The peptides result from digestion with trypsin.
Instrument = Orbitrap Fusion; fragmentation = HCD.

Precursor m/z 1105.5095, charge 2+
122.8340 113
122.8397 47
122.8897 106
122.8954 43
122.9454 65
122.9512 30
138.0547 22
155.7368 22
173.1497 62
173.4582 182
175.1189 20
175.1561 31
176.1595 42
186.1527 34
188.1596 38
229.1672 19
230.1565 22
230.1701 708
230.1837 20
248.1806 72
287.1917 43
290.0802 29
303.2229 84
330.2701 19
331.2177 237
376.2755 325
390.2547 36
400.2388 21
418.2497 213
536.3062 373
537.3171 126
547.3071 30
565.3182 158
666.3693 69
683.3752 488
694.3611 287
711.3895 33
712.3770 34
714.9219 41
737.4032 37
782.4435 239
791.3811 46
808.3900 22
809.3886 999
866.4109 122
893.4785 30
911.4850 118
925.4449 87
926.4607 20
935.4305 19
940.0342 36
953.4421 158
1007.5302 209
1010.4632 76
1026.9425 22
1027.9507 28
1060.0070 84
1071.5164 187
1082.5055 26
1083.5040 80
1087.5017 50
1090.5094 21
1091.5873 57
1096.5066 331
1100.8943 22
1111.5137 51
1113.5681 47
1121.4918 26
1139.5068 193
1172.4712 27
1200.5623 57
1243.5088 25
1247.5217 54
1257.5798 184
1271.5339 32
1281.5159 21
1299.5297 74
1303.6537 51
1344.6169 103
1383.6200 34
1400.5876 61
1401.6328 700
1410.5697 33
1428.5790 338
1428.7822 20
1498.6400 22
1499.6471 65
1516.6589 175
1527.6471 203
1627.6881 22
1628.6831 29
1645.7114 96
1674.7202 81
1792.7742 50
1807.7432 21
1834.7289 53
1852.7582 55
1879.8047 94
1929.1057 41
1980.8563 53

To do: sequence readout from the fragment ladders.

Precursor m/z 1105.5095, charge 2+, neutral mass 2209.004 Da.

Series: y; read from: C-terminus; start: water plus a proton (19.018):
y1 376.2755: +357.2577 = K(+229.16)
y2 536.3062: +160.0307 = C(+57.02)
y3 683.3752: +147.0690 = F
y4 782.4435: +99.0683 = V
y5 911.4850: +129.0415 = E
y6 1071.5164: +160.0314 = C(+57.02)
y7 1200.5623: +129.0459 = E
y8 1257.5798: +57.0175 = G
y9 1344.6169: +87.0371 = S
y10 1401.6328: +57.0159 = G
y11 1516.6589: +115.0261 = D
y12 1645.7114: +129.0525 = E
y13 1792.7742: +147.0628 = F
y14 1879.8047: +87.0305 = S
From the last y ion to the intact peptide (MH+): 330.21 = T with the terminal +229.16

b series, N-terminal end first, starting from the mass of a proton (1.007):
b1 331.2177: +330.2104 = T with the terminal +229.16
b2 418.2497: +87.0320 = S
b3 565.3182: +147.0685 = F
b4 694.3611: +129.0429 = E
b5 809.3886: +115.0275 = D
b6 866.4109: +57.0223 = G
b7 953.4421: +87.0312 = S
b8 1010.4632: +57.0211 = G
b9 1139.5068: +129.0436 = E
b10 1299.5297: +160.0229 = C(+57.02)
b11 1428.5790: +129.0493 = E
b12 1527.6471: +99.0681 = V
b13 1674.7202: +147.0731 = F
Subtracting water and the last b ion from MH+: 517.28 = a gap (could be C(+57.02) + K(+229.16), in either order)

Record: peptide [TMT6plex]-TSFEDGSGEC[Carbamidomethyl]EVFC[Carbamidomethyl]K[TMT6plex], matched; mass 2209.007 Da, calculated.

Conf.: 0.99
Assignments: b(5) (809.3886), whole tag (230.1701), y(10) (1401.6328), y(3) (683.3752), y(2) (536.3062), b(11) (1428.5790), precursor-H2O++ (1096.5066), y(1) (376.2755), b(4) (694.3611), y(4) (782.4435), b(1) (331.2177), b(2) (418.2497), b(12) (1527.6471), b(9) (1139.5068), y(6) (1071.5164), y(8) (1257.5798), y(11) (1516.6589), b(3) (565.3182), b(7) (953.4421), b(6) (866.4109), y(5) (911.4850), y(9) (1344.6169), y(12) (1645.7114), y(14) (1879.8047), a(7) (925.4449), a(1) (303.2229), b(13) (1674.7202), b(8) (1010.4632), b(10) (1299.5297), a(4) (666.3693), y(11)-NH3 (1499.6471), a(11) (1400.5876), y(7) (1200.5623), a(9) (1111.5137), y(13) (1792.7742), b(5)-H2O (791.3811), a(2) (390.2547), y(10)-H2O (1383.6200), b(11)-H2O (1410.5697), a(10) (1271.5339), y(5)-H2O (893.4785), b(3)-H2O (547.3071), int EC[Carbamidomethyl] (290.0802), y(12)-NH3 (1628.6831), b(9)-H2O (1121.4918), y(11)-H2O (1498.6400), y(12)-H2O (1627.6881), b(2)-H2O (400.2388), b(10)-H2O (1281.5159), b(7)-H2O (935.4305)